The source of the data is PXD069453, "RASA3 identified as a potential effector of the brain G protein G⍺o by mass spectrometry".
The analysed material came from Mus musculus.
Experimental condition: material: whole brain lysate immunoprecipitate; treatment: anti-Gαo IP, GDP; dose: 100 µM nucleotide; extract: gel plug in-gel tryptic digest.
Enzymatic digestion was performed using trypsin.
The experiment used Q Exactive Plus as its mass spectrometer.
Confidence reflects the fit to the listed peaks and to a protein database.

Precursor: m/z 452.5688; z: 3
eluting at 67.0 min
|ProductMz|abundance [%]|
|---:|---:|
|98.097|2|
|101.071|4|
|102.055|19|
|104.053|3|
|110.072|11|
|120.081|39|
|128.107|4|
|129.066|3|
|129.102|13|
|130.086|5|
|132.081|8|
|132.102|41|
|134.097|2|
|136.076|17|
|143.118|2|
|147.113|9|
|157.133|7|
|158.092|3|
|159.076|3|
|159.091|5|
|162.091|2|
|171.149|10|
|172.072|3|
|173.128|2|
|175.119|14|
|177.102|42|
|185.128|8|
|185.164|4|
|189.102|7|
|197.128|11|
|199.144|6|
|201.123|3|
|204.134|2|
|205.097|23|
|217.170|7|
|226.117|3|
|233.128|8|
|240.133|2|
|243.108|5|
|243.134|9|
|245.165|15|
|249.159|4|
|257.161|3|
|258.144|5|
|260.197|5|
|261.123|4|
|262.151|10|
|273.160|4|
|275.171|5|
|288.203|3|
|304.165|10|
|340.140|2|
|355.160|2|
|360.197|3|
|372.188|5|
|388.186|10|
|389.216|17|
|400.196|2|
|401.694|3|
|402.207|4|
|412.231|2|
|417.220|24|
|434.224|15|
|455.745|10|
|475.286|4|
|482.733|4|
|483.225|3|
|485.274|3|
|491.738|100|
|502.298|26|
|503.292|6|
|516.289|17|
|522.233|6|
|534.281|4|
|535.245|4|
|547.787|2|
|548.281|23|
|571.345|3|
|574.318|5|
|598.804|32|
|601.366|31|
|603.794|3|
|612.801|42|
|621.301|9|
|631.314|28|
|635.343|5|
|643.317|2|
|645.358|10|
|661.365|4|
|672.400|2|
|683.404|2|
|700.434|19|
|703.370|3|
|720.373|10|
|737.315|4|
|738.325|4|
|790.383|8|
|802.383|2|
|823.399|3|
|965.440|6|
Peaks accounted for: 132.102 is y1+, 159.076 is b2+, 402.207 is b4+, 434.224 is b8++, 491.738 is b9++, 548.281 is b10++, 612.801 is b11++, 243.134 is y2-H2O+, 965.440 is b9-NH3+, 482.733 is b9-H2O++, 483.225 is b9-NH3++, 603.794 is b11-H2O++, 102.055 is immonium E
Suggested sequence: ASSRPRPDDLEI
Confidence: secure, 99%
Elemental formula: C56H94N18O21
Theoretical neutral mass: 1354.6841 Da
Matched intensity: 28%
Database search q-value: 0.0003
From protein: Gap junction alpha-1 protein (Gja1, P23242)
Species: Mus musculus
Neutral mass: 1354.685 Da